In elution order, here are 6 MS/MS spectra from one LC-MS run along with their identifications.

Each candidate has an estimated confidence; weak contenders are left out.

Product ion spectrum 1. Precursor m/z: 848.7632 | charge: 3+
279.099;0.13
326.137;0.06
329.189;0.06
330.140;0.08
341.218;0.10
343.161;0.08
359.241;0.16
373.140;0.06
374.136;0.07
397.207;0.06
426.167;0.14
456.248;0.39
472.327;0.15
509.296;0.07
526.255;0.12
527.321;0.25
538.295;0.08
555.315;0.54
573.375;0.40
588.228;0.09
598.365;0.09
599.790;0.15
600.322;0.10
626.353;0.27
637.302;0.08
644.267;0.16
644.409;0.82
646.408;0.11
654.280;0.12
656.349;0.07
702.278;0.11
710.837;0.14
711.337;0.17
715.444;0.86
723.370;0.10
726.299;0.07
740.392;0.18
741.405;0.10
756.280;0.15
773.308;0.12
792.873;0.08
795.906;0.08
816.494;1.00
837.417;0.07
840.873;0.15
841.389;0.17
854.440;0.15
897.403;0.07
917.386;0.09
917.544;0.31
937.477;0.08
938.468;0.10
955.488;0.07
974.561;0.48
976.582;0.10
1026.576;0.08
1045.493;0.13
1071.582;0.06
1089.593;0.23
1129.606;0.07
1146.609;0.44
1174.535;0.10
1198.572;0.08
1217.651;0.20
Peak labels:
m/z 359.24: y3 +LAR
m/z 472.33: y4 +I
m/z 573.38: y5 +T
m/z 644.41: y6 +A
m/z 715.44: y7 +A
m/z 816.49: y8 +T
m/z 917.54: y9 +T
m/z 974.56: y10 +G
m/z 1089.59: y11 +D
m/z 1146.61: y12 +G
m/z 1217.65: y13 +A
m/z 341.22: b3 +LVQ
m/z 456.25: b4 +D
m/z 555.32: b5 +V
m/z 626.35: b6 +A
m/z 740.39: b7 +N
m/z 854.44: b8 +N
m/z 955.49: b9 +T
m/z 1198.57: b11 +NE
m/z 1071.58: y11-H2O
m/z 600.32: y13-H2O^2
m/z 538.30: b5-NH3
m/z 723.37: b7-NH3
m/z 837.42: b8-NH3
m/z 937.48: b9-H2O
m/z 938.47: b9-NH3
m/z 527.32: a5
m/z 330.14: int NNT
m/z 343.16: int VQD
Peptide: LVQDVANNTNEEAGDGTTAATILAR, 99%

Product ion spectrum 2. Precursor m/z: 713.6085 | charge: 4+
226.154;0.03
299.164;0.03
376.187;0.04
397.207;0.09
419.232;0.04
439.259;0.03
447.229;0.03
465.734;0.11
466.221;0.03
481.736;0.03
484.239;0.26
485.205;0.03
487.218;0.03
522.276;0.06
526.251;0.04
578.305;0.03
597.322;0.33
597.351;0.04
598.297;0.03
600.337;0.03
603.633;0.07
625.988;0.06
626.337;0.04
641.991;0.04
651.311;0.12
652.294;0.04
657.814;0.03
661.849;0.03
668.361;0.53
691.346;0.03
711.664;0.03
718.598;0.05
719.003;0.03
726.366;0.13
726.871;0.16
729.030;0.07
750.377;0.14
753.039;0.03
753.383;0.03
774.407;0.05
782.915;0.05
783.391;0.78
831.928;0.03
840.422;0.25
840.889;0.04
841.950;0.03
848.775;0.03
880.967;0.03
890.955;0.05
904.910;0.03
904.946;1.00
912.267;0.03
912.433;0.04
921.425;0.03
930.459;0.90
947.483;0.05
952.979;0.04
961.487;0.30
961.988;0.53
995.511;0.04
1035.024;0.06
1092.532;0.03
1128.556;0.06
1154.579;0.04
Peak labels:
m/z 397.21: y3 +YSK
m/z 484.24: y4 +S
m/z 597.32: y5 +I
m/z 299.16: y5^2
m/z 668.36: y6 +A
m/z 783.39: y7 +D
m/z 930.46: y8 +F
m/z 465.73: y8^2
m/z 522.28: b5
m/z 651.31: b6 +E
m/z 750.38: b7 +V
m/z 1154.58: b11
m/z 626.34: b12^2 +P
m/z 661.85: b13^2 +A
m/z 726.37: b14^2 +E
m/z 782.92: b15^2 +I
m/z 840.42: b16^2 +D
m/z 904.95: b17^2 +E
m/z 603.63: b17^3
m/z 961.49: b18^2 +I
m/z 1035.02: b19^2 +F
m/z 1092.53: b20^2 +D
m/z 466.22: y4-H2O
m/z 912.43: y8-H2O
m/z 840.89: y15-NH3^2
m/z 376.19: int IFD
m/z 439.26: int PIEV
m/z 526.25: int PAEID
m/z 726.87: b14^2 iso1
m/z 961.99: b18^2 iso1
Peptide: SSHPIEVPIGHPAEIDEIFDAISYSK, 99%

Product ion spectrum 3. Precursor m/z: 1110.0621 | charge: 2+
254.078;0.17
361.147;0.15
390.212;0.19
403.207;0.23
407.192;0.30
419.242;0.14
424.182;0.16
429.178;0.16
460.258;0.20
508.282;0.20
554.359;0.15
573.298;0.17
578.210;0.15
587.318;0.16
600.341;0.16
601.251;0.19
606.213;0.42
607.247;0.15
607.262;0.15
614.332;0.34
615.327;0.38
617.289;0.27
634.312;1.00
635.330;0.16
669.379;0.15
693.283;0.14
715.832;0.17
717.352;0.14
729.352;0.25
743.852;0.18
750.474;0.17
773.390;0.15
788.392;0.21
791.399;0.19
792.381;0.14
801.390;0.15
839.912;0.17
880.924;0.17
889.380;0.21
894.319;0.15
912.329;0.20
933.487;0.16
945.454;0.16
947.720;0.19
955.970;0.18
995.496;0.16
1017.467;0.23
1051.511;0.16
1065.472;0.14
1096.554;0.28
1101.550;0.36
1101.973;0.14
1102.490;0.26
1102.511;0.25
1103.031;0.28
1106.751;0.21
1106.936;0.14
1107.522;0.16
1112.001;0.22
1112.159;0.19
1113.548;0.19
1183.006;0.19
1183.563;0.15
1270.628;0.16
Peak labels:
m/z 614.33: y4
m/z 729.35: y5 +D
m/z 1101.55: y9
m/z 407.19: b3 +YKD
m/z 634.31: b5 +QV
m/z 1270.63: y10-NH3
m/z 955.97: y16-NH3^2
m/z 617.29: b5-NH3
m/z 801.39: b7-H2O
Peptide: YKDQVGQLWTSLADYYIR, 90%

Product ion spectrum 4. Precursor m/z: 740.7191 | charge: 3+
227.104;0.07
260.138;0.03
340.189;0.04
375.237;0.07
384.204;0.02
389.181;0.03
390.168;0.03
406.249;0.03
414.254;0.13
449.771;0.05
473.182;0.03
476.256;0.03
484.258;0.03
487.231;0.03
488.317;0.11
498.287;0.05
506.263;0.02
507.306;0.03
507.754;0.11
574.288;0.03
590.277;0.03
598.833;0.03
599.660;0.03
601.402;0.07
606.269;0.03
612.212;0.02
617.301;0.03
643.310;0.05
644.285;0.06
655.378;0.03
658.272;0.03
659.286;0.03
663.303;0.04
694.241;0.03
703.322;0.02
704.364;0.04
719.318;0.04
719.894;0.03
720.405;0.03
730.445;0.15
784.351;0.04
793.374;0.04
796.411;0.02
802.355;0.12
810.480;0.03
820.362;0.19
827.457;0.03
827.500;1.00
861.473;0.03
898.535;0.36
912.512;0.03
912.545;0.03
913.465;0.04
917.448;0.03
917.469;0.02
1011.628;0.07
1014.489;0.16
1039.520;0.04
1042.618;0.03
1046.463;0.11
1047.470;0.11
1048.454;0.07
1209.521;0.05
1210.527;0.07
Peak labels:
m/z 375.24: y3 +LSR
m/z 488.32: y4 +I
m/z 601.40: y5 +I
m/z 730.45: y6 +E
m/z 827.50: y7 +P
m/z 414.25: y7^2
m/z 898.54: y8 +A
m/z 449.77: y8^2
m/z 1011.63: y9 +L
m/z 389.18: b3 +TWT
m/z 719.32: b6 +LC[Carbamidomethyl]G
m/z 820.36: b7 +T
m/z 1046.46: b9 +PE
m/z 1209.52: b10 +Y
m/z 810.48: y7-NH3
m/z 484.26: b4-H2O
m/z 644.29: b5-H2O
m/z 802.36: b7-H2O
m/z 260.14: a2
m/z 227.10: int PE
m/z 340.19: int PEI
m/z 390.17: int PEY
m/z 574.29: int PEYLA
m/z 1047.47: b9 iso1
Peptide: TWTLC[Carbamidomethyl]GTPEYLAPEIILSR, 99%

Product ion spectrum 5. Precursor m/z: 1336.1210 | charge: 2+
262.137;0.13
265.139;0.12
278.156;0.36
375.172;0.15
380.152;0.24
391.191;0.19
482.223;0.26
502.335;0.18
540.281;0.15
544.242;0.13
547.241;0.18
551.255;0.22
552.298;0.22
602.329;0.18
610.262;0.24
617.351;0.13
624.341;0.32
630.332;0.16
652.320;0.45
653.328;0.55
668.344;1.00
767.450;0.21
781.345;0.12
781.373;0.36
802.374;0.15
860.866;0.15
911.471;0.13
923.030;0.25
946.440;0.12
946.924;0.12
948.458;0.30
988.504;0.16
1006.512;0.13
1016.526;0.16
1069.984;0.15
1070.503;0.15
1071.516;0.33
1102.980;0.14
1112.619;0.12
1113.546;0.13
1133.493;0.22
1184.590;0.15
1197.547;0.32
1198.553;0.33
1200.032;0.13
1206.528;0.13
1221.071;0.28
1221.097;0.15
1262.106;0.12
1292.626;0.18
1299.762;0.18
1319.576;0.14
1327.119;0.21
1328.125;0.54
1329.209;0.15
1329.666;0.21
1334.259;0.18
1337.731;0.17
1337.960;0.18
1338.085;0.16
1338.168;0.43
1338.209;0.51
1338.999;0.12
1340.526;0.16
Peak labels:
m/z 278.16: y2 +MK
m/z 668.34: y5 +YNI
m/z 1070.50: y8 +C[Carbamidomethyl]EI
m/z 1221.07: y20^2
m/z 482.22: b4
m/z 652.32: b6 +GI
m/z 781.37: b7 +E
m/z 1197.55: b20^2
m/z 1262.11: y21-NH3^2
m/z 1327.12: parent-H2O^2
Peptide: MVHNGIEYGDMQLIC[Carbamidomethyl]EIYNIMK, 90%

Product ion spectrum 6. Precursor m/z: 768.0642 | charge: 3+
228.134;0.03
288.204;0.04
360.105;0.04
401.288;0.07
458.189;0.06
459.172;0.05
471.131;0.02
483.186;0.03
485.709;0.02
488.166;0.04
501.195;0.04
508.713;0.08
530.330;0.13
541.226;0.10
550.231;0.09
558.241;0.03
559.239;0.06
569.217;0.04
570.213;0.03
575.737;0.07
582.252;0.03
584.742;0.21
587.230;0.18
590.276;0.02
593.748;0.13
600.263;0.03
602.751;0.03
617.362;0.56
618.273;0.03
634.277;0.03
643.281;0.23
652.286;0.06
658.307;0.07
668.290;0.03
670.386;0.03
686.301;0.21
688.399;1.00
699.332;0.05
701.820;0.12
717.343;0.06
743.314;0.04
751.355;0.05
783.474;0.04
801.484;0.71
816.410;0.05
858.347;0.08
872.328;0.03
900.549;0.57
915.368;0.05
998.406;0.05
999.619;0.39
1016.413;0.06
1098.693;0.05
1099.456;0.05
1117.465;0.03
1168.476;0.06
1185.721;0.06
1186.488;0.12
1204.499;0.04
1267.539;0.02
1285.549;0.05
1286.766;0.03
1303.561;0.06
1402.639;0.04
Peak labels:
m/z 288.20: y2 +LR
m/z 401.29: y3 +L
m/z 530.33: y4 +E
m/z 617.36: y5 +S
m/z 688.40: y6 +A
m/z 801.48: y7 +L
m/z 900.55: y8 +V
m/z 999.62: y9 +V
m/z 1098.69: y10 +V
m/z 1185.72: y11 +S
m/z 1286.77: y12 +T
m/z 228.13: b2 +VQ
m/z 458.19: b4 +DD
m/z 587.23: b5 +E
m/z 686.30: b6 +V
m/z 743.31: b7 +G
m/z 858.35: b8 +D
m/z 915.37: b9 +G
m/z 1016.41: b10 +T
m/z 1117.47: b11 +T
m/z 1204.50: b12 +S
m/z 1303.56: b13 +V
m/z 1402.64: b14 +V
m/z 670.39: y6-H2O
m/z 783.47: y7-H2O
m/z 569.22: b5-H2O
m/z 668.29: b6-H2O
m/z 998.41: b10-H2O
m/z 1099.46: b11-H2O
m/z 1186.49: b12-H2O
m/z 1285.55: b13-H2O
m/z 559.24: a5
m/z 658.31: a6
m/z 360.11: int DDE
m/z 459.17: int DDEV
m/z 488.17: int QDDE
Peptide: VQDDEVGDGTTSVVVLASELLR, 99%

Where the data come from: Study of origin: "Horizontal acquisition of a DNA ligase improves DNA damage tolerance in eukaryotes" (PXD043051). Derived from Adineta vaga. Sample details: material: whole animal soluble protein extract. Enzyme used for proteolysis: trypsin. The mass spectrometer was timsTOF Pro.